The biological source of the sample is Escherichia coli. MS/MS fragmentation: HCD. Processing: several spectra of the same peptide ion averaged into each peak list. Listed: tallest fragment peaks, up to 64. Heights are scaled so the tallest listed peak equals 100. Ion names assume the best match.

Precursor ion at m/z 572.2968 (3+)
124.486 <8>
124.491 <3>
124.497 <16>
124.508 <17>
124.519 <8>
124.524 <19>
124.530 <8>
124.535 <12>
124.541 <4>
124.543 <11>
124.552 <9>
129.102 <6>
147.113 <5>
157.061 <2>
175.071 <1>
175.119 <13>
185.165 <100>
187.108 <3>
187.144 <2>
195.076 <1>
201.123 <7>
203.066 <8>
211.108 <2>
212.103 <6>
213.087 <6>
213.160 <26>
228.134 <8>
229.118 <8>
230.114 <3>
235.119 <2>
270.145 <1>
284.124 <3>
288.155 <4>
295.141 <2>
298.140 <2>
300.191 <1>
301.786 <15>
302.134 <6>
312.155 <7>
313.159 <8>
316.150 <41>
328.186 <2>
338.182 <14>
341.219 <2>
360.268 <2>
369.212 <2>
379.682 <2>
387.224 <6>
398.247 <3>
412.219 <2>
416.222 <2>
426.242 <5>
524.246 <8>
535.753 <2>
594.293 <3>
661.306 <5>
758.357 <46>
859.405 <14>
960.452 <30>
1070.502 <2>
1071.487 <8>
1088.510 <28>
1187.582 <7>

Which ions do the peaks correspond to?
185.165: a2
758.357: y6
316.150: internal SDL
960.452: y8
1088.510: y9
213.160: b2
338.182: y2
859.405: y7
175.119: y1
524.246: y4
1071.487: y9-NH3
228.134: internal VQ
203.066: internal SD
229.118: internal DL
201.123: internal DL-CO
1187.582: y10
212.103: internal QT-H2O
302.134: internal VSD
661.306: y5
230.114: internal QT
284.124: internal VSD-H2O
187.108: internal VS
594.293: y10++
379.682: y6++
535.753: y9-H2O++
235.119: internal PH
1070.502: y9-H2O
298.140: internal SDL-H2O
328.186: internal DLV
341.219: internal LVQ
175.071: internal SD-CO
300.191: b3

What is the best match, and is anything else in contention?
- LVSDLVQTTPHGEYR: firm, 99%

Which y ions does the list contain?
y1, y2, y4, y5, y6, y7, y8, y9 and y10.

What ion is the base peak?
m/z 185.165 is identified as a2, representing the first 2 residues (LV), charge 1+, minus CO.